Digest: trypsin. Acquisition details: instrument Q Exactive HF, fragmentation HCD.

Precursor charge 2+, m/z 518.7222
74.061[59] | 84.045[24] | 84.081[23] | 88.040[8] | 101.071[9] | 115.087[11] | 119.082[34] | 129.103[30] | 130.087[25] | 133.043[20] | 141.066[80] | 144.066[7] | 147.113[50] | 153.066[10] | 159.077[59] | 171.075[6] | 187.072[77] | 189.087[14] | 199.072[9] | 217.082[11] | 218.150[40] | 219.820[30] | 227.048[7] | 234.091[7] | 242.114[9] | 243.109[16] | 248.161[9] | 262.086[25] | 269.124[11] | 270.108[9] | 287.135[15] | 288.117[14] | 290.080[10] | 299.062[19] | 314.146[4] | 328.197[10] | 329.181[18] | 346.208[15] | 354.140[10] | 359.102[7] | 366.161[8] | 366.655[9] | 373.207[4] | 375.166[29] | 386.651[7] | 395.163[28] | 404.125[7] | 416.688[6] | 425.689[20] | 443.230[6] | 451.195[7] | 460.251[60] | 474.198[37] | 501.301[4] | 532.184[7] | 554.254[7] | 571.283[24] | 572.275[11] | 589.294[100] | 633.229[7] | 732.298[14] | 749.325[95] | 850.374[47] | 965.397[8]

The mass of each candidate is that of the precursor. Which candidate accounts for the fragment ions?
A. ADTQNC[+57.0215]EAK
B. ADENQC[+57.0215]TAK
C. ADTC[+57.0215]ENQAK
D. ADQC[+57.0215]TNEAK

C, peptide ADTC[+57.0215]ENQAK. Matched b and y fragment ions: 9 for A, 6 for B, 12 for C and 6 for D.

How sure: near certain
Marked peaks: 74.061: imm. T | 84.045: imm. E-H2O | 84.081: imm. K-NH3 | 88.040: imm. D | 101.071: imm. Q | 129.103: y1-H2O | 130.087: y1-NH3 | 133.043: imm. C(cam) | 147.113: y1 | 159.077: a2 | 187.072: b2 | 189.087: internal-DT-CO | 199.072: internal-DT-H2O | 217.082: internal-DT | 218.150: y2 | 234.091: internal-TC[+57.0215]-CO | 243.109: internal-NQ | 262.086: internal-TC[+57.0215] | 270.108: b3-H2O | 288.117: b3 | 290.080: internal-C[+57.0215]E | 314.146: internal-NQA | 328.197: y3-H2O | 329.181: y3-NH3 | 346.208: y3 | 366.161: y6-H2O++ | 366.655: y6-NH3++ | 375.166: y6++ | 404.125: internal-C[+57.0215]EN | 416.688: y7-H2O++ | 425.689: y7++ | 460.251: y4 | 474.198: y8-H2O++ | 532.184: internal-C[+57.0215]ENQ | 571.283: y5-H2O | 589.294: y5 | 732.298: y6-NH3 | 749.325: y6 | 850.374: y7 | 965.397: y8